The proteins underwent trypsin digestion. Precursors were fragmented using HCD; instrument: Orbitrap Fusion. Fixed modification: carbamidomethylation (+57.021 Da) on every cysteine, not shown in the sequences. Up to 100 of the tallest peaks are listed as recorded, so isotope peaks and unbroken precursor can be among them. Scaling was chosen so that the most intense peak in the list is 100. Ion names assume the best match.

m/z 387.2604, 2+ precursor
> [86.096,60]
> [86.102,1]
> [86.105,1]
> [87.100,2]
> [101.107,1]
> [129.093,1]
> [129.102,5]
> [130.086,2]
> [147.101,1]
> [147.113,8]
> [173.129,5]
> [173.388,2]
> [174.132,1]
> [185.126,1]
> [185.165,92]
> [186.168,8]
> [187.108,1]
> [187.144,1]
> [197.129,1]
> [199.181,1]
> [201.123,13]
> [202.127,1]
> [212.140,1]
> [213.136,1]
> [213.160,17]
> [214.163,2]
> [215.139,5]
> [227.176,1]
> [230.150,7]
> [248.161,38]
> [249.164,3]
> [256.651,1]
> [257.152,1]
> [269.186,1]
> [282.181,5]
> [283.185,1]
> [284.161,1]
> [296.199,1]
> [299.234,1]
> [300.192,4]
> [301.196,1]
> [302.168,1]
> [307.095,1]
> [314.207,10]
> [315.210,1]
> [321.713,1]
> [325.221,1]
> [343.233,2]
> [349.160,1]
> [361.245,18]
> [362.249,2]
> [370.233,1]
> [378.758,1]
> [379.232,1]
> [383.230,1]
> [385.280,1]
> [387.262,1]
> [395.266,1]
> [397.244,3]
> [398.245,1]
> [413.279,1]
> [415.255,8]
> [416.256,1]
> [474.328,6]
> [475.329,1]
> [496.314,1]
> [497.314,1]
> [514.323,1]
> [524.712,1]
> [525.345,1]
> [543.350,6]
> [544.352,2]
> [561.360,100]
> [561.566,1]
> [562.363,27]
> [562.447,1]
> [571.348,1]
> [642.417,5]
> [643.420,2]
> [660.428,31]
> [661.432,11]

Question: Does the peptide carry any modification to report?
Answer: Nope.

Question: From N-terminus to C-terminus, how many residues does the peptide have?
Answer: Its length is 7 residues.

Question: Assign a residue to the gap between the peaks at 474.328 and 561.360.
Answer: The two peaks differ by 87.032; this matches serine (S), residue mass 87.032.

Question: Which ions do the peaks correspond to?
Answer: 147.113 [y1], 248.161 [y2], 361.245 [y3], 474.328 [y4], 561.360 [y5], 660.428 [y6], 213.160 [b2], 300.192 [b3], 413.279 [b4], 129.102 [y1-H2O], 130.086 [y1-NH3], 230.150 [y2-H2O], 343.233 [y3-H2O], 543.350 [y5-H2O], 642.417 [y6-H2O], 321.713 [y6-H2O(2+)], 282.181 [b3-H2O], 395.266 [b4-H2O], 185.165 [a2], 385.280 [a4], 387.262 [parent(2+)], 173.129 [internal-SL-CO], 187.108 [internal-VS], 187.144 [internal-LT-CO], 197.129 [internal-LT-H2O], 199.181 [internal-LL-CO], 201.123 [internal-SL], 215.139 [internal-LT], 227.176 [internal-LL], 296.199 [internal-SLL-H2O], 314.207 [internal-SLL], 415.255 [internal-SLLT], 86.096 [imm(L/I)], 101.107 [imm(K)], 87.100 [imm(L/I) iso1], 174.132 [internal-SL-CO iso1], 186.168 [a2 iso1], 202.127 [internal-SL iso1], 214.163 [b2 iso1], 249.164 [y2 iso1], 283.185 [b3-H2O iso1], 301.196 [b3 iso1], 315.210 [internal-SLL iso1], 362.249 [y3 iso1], 416.256 [internal-SLLT iso1], 475.329 [y4 iso1], 544.352 [y5-H2O iso1], 562.363 [y5 iso1], 643.420 [y6-H2O iso1], 661.432 [y6 iso1]

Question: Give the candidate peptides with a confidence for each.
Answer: LVSLLTK
ID confidence: 99%

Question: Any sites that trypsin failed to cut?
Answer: No, none.

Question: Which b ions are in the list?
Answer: b2, b3 and b4.